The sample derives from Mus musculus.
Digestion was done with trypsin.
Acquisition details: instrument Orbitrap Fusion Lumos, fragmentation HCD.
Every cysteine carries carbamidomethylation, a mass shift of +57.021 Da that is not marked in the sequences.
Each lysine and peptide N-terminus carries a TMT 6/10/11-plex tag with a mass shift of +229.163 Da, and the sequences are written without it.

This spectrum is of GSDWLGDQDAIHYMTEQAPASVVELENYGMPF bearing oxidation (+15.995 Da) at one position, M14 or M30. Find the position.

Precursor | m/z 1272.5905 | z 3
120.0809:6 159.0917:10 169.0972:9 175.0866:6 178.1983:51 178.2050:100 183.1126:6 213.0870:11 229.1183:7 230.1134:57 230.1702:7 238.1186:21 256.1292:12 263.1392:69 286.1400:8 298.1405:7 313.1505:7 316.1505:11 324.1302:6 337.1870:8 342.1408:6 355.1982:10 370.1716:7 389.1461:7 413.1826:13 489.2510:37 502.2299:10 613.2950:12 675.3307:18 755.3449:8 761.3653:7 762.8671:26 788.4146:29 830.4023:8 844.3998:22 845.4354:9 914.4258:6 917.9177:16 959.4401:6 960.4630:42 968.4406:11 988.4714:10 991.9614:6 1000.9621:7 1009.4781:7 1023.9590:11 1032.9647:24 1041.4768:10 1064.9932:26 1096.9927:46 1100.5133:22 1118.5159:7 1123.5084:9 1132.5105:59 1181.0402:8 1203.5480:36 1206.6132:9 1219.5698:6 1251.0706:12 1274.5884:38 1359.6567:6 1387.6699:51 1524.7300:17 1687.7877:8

Putting the modification on M14 matches b16^2+ at 1032.9647, b17^2+ at 1096.9927 and b18^2+ at 1132.5105; putting it on M30 does not. The site is M14, that is, GSDWLGDQDAIHYM(+15.99)TEQAPASVVELENYGMPF.

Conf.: very high
Fragment annotation:
263.1392	y2
489.2510	b3
675.3307	b4
788.4146	b5
845.4354	b6
960.4630	b7
1203.5480	b9
1274.5884	b10
1387.6699	b11
1524.7300	b12
762.8671	b12^2+
1687.7877	b13
844.3998	b13^2+
917.9177	b14^2+
968.4406	b15^2+
1032.9647	b16^2+
1096.9927	b17^2+
1132.5105	b18^2+
1181.0402	b19^2+
959.4401	b15-18^2+
1023.9590	b16-18^2+
1123.5084	b18-18^2+
1251.0706	b21-18^2+
169.0972	internal AP
229.1183	internal VE
238.1186	internal PAS-18
256.1292	internal PAS
286.1400	internal LGD
355.1982	internal PASV
389.1461	internal SDW
502.2299	internal SDWL
120.0809	imm F
159.0917	imm W
230.1702	intact tag